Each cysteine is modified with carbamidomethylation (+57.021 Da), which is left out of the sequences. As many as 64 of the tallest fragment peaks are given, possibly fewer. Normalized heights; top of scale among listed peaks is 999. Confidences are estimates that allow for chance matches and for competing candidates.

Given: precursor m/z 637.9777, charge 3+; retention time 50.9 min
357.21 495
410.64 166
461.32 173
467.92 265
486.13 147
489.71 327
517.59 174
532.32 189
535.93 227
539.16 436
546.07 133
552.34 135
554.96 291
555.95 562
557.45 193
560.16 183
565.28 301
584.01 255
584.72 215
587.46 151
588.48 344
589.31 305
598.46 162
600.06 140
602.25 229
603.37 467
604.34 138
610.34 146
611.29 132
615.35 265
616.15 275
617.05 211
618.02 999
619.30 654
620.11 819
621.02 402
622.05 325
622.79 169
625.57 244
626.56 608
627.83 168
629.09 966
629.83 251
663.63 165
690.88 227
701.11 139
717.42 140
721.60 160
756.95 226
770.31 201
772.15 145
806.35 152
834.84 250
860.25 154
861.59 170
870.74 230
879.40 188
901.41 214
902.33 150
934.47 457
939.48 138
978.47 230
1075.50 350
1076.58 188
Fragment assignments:
y4	461.32
y9 2+	467.92
b5	486.13
b9 2+	489.71
y10 2+	517.59
y5	532.32
b6	587.46
y6	603.37
y6 isotope	604.34
y12 2+	663.63
b13 2+	690.88
y14 2+	770.31
y16 2+	870.74
b8	879.40
y9	934.47
b9	978.47
Match: TAEALTEYVN[+0.9840]SEAATNVK
Confidence in the match: 90%
Mods: deamidation on N10
Chemical formula: C81H130N20O33
Calculated mass: 1910.9109 Da
Matched intensity: 21%
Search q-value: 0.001
Neutral mass: 1910.911 Da

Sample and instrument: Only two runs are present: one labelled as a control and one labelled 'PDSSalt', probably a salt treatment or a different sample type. The enzyme used for digestion was trypsin. MS/MS fragmentation: CID. MS2 resolution: low (0.5 m/z tolerance).